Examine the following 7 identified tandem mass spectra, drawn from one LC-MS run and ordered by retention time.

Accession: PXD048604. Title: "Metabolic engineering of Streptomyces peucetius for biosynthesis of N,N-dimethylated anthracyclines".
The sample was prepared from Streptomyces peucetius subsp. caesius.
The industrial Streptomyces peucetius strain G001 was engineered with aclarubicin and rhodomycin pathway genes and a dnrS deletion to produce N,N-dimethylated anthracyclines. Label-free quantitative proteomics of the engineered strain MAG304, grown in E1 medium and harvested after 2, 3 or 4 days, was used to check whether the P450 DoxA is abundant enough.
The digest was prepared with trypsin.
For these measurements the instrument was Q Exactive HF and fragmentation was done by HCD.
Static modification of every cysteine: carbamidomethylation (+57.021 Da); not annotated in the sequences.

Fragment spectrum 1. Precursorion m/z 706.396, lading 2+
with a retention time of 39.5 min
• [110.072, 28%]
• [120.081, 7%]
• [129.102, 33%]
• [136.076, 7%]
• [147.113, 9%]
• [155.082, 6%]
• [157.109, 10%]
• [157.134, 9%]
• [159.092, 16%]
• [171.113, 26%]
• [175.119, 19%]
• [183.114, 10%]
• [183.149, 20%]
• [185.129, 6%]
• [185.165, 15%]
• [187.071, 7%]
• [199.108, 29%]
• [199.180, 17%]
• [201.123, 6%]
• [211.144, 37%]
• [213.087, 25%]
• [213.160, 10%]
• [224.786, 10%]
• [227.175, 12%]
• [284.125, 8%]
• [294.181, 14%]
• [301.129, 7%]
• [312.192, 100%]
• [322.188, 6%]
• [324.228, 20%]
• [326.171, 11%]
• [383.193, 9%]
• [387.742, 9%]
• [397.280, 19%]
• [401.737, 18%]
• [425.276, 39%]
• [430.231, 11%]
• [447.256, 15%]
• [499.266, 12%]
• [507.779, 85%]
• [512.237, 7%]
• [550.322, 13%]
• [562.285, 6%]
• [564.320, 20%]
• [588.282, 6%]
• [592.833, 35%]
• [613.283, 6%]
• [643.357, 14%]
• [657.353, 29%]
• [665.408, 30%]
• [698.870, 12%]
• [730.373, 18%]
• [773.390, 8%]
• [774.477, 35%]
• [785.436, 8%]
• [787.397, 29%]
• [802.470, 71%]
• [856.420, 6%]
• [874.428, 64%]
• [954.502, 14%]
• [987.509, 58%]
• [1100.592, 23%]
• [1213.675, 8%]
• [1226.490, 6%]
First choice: TPLIISGPADQATK
Confidence in the match: 0.99
Lower-ranked matches: none in contention
Explained intensity: 42%
Bonds covered: 9 of 13
Observed mass: 1410.777 Da
Explained peaks:
147.113	y1+
447.256	y4+
562.285	y5+
730.373	y7+
787.397	y8+
874.428	y9+
987.509	y10+
1100.592	y11+
1213.675	y12+
199.108	b2+
312.192	b3+
425.276	b4+
129.102	y1-H2O+
430.231	y4-NH3+
856.420	y9-H2O+
294.181	b3-H2O+
171.113	a2+
397.280	a4+
284.125	internal PAD
324.228	internal PLI

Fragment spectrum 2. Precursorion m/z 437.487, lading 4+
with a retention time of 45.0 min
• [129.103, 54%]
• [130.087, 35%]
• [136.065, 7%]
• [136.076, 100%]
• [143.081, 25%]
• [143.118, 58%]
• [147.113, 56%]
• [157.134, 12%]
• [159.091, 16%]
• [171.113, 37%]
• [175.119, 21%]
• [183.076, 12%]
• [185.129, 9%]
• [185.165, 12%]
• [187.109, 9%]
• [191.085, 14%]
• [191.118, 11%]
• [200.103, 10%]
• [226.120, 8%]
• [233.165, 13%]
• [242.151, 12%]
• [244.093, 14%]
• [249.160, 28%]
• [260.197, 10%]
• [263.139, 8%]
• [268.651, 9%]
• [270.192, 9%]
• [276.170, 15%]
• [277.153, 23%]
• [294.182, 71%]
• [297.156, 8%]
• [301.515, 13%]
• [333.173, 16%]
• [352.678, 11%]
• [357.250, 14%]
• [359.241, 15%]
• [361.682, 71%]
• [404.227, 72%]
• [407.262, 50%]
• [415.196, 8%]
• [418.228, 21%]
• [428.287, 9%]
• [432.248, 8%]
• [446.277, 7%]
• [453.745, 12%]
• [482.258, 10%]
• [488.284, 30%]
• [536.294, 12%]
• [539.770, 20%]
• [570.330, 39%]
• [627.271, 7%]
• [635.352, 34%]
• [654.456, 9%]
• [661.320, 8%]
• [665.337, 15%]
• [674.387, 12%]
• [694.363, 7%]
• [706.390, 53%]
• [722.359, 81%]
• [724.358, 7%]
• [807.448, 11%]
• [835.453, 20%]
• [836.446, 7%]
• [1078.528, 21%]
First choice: RLHEEGIAGDVYLFK
Confidence in the match: 0.99
Lower-ranked matches: none in contention
Explained intensity: 65%
Bonds covered: 12 of 14
Observed mass: 1745.919 Da
Explained peaks:
147.113	y1+
294.182	y2+
407.262	y3+
570.330	y4+
270.192	b2+
536.294	b4+
268.651	b4++
665.337	b5+
333.173	b5++
722.359	b6+
361.682	b6++
835.453	b7+
418.228	b7++
453.745	b8++
482.258	b9++
1078.528	b10+
539.770	b10++
129.103	y1-H2O+
130.087	y1-NH3+
276.170	y2-H2O+
277.153	y2-NH3+
352.678	b6-H2O++
694.363	a6+
807.448	a7+
143.118	internal GI-CO
157.134	internal IA-CO
171.113	internal GI
185.129	internal IA
242.151	internal GIA
244.093	internal AGD
263.139	internal VY
136.076	immonium Y

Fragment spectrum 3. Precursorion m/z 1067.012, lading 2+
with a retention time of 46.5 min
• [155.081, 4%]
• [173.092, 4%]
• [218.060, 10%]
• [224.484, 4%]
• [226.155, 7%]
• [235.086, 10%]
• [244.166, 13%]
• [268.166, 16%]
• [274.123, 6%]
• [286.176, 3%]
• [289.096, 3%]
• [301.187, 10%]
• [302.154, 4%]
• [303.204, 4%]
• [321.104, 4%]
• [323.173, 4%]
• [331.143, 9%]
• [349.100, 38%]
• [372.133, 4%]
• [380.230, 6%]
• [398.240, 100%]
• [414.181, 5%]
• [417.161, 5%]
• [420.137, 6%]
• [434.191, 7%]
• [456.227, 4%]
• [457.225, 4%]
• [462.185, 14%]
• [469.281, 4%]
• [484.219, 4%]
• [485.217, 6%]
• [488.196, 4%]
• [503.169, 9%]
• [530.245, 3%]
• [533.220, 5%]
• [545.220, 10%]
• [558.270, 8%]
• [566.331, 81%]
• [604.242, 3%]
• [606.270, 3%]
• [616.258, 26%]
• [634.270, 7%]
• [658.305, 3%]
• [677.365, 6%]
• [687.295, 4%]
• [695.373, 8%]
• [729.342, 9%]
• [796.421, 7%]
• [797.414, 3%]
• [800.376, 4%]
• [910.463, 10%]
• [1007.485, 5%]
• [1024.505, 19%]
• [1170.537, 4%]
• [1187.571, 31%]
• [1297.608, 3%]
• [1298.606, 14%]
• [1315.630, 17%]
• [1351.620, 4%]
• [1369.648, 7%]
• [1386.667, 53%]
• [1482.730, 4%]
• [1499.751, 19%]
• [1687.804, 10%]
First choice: ATICGMIAQYNNTEPAPGPK
Confidence in the match: 0.99
Lower-ranked matches: none in contention
Explained intensity: 83%
Bonds covered: 16 of 19
Observed mass: 2132.009 Da
Explained peaks:
244.166	y2+
301.187	y3+
398.240	y4+
469.281	y5+
566.331	y6+
695.373	y7+
796.421	y8+
910.463	y9+
1024.505	y10+
1187.571	y11+
1315.630	y12+
1386.667	y13+
1499.751	y14+
1687.804	y16+
173.092	b2+
286.176	b3+
634.270	b6+
226.155	y2-H2O+
380.230	y4-H2O+
677.365	y7-H2O+
1007.485	y10-NH3+
1170.537	y11-NH3+
1297.608	y12-H2O+
1298.606	y12-NH3+
1369.648	y13-NH3+
1482.730	y14-NH3+
155.081	b2-H2O+
268.166	b3-H2O+
485.217	b5-H2O+
616.258	b6-H2O+
729.342	b7-H2O+
800.376	b8-H2O+
606.270	a6+
218.060	internal CG
274.123	internal IC
302.154	internal GMI
323.173	internal PAPG
331.143	internal ICG
349.100	internal CGM
462.185	internal ICGM

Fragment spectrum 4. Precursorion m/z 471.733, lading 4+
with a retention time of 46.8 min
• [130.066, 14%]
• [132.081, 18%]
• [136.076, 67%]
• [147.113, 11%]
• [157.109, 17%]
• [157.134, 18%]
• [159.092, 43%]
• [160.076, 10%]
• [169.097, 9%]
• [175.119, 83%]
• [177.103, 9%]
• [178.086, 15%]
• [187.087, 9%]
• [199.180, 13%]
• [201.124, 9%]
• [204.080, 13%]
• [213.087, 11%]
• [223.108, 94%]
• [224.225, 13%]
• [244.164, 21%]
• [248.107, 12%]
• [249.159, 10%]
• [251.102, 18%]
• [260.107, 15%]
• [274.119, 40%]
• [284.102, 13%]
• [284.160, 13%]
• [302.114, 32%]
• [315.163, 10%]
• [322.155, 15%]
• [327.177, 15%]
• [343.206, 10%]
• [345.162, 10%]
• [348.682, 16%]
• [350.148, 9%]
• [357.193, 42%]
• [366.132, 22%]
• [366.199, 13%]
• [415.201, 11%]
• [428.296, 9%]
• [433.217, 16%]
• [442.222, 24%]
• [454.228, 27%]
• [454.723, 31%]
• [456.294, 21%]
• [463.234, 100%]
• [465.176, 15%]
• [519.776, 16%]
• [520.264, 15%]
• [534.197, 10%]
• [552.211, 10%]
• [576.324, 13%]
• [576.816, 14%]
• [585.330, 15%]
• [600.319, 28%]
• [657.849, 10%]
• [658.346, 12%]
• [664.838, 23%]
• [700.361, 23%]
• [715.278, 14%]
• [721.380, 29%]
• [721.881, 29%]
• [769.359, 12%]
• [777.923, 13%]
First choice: SYDWYLLPDEDRRR
Confidence in the match: 0.99
Lower-ranked matches: none in contention
Explained intensity: 59%
Bonds covered: 8 of 13
Observed mass: 1882.903 Da
Explained peaks:
175.119	y1+
244.164	y3++
366.199	y5++
315.163	y7+++
585.330	y9++
251.102	b2+
366.132	b3+
552.211	b4+
715.278	b5+
157.109	y1-H2O+
357.193	y5-H2O++
415.201	y6-NH3++
463.234	y7-H2O++
519.776	y8-H2O++
520.264	y8-NH3++
576.324	y9-H2O++
576.816	y9-NH3++
657.849	y10-H2O++
658.346	y10-NH3++
534.197	b4-H2O+
223.108	a2+
213.087	internal PD
274.119	internal DW-CO
302.114	internal DW
322.155	internal WY-CO
350.148	internal WY
465.176	internal YDW
769.359	internal PDEDRR
136.076	immonium Y
159.092	immonium W

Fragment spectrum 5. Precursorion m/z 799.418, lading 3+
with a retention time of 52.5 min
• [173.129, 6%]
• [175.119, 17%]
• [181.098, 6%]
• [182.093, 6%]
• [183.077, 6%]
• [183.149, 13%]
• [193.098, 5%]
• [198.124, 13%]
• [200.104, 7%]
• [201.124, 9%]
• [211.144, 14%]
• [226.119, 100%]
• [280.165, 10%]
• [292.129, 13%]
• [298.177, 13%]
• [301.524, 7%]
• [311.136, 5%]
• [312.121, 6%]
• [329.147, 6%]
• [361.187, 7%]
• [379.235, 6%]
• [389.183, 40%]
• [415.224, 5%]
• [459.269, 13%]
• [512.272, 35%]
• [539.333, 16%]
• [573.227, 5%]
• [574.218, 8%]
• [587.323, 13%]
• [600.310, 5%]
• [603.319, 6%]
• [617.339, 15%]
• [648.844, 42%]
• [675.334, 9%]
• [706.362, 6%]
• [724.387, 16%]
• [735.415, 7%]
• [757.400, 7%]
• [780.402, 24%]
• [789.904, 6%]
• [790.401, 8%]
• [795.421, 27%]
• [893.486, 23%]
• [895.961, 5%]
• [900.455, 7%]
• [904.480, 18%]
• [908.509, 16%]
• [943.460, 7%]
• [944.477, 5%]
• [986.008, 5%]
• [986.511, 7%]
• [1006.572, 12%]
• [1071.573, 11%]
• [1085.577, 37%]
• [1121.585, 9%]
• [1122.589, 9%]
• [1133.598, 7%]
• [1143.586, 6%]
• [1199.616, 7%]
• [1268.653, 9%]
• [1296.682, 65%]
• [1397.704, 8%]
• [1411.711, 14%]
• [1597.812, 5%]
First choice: VTPQYPLSVDPGAYIAHQGNLR
Confidence in the match: 0.99
Lower-ranked matches: none in contention
Explained intensity: 58%
Bonds covered: 14 of 21
Observed mass: 2395.232 Da
Explained peaks:
175.119	y1+
459.269	y4+
587.323	y5+
724.387	y6+
795.421	y7+
908.509	y8+
1071.573	y9+
1296.682	y12+
648.844	y12++
1411.711	y13+
706.362	y13++
1597.812	y15+
904.480	y17++
986.008	y18++
201.124	b2+
298.177	b3+
790.401	y15-H2O++
895.961	y17-NH3++
280.165	b3-H2O+
173.129	a2+
226.119	internal PGA
292.129	internal GAY
389.183	internal PQY
512.272	internal PLSVD
986.511	y18++ isotope

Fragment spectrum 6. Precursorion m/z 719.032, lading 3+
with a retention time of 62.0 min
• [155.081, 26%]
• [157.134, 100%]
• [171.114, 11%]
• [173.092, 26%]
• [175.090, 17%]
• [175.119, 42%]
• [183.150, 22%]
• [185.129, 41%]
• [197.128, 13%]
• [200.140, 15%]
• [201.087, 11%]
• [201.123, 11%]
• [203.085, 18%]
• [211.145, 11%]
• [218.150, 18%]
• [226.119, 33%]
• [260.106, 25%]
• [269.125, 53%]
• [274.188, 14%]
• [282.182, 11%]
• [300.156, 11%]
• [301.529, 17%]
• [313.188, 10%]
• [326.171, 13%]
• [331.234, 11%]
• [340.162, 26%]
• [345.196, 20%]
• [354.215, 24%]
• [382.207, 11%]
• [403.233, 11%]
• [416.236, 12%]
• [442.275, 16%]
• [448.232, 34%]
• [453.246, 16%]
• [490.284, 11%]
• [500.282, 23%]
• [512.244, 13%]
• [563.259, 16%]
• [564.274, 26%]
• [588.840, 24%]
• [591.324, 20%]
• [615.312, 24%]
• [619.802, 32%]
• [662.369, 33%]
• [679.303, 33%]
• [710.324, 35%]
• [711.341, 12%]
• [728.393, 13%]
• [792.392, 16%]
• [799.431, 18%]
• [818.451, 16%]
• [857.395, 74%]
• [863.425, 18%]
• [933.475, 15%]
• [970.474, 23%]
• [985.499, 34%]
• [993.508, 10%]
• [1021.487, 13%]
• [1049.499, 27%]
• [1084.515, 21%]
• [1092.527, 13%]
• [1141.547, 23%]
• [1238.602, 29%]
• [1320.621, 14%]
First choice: AMGIAPLPQNLGEAIDLM[Oxidation]ER
Confidence in the match: 0.90
Lower-ranked matches: none in contention
Explained intensity: 26%
Bonds covered: 9 of 19
Observed mass: 2154.074 Da
Explained peaks:
175.119	y1+
564.274	y4+
679.303	y5+
340.162	y5++
792.392	y6+
863.425	y7+
1049.499	y9+
203.085	b2+
260.106	b3+
993.508	b10+
500.282	y4-CH4SO+
615.312	y5-CH4SO+
728.393	y6-CH4SO+
799.431	y7-CH4SO+
985.499	y9-CH4SO+
175.090	a2+

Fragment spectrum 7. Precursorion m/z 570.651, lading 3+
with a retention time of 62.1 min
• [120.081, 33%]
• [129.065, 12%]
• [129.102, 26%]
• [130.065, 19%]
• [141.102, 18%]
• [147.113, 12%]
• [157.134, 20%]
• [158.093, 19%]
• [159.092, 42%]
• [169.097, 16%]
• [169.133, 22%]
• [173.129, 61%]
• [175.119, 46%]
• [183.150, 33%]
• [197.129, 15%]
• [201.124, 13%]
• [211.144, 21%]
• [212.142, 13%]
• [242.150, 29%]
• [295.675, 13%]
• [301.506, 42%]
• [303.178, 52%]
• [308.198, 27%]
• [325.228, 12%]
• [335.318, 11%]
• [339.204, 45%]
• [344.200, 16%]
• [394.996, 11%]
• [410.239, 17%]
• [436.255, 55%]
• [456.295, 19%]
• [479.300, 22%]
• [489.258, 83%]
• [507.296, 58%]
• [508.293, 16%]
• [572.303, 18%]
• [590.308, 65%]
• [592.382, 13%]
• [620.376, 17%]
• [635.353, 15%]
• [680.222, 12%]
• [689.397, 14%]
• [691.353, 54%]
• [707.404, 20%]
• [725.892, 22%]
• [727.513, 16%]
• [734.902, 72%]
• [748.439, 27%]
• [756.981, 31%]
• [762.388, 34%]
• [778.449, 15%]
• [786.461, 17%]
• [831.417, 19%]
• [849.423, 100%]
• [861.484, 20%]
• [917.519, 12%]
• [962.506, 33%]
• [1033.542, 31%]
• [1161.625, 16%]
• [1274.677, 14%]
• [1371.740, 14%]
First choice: AGIPPLQALSATTWGAR
Confidence in the match: 0.99
Lower-ranked matches: none in contention
Explained intensity: 66%
Bonds covered: 13 of 16
Observed mass: 1708.931 Da
Explained peaks:
175.119	y1+
303.178	y3+
489.258	y4+
590.308	y5+
691.353	y6+
762.388	y7+
849.423	y8+
962.506	y9+
1033.542	y10+
1274.677	y12+
1371.740	y13+
734.902	y14++
129.065	b2+
242.150	b3+
339.204	b4+
436.255	b5+
748.439	b8+
158.093	y1-NH3+
831.417	y8-H2O+
725.892	y14-H2O++
173.129	internal LS-CO
183.150	internal IP-CO
201.124	internal LS
211.144	internal IP
308.198	internal IPP
410.239	internal PLQA
507.296	internal PPLQA
620.376	internal PPLQAL
159.092	immonium W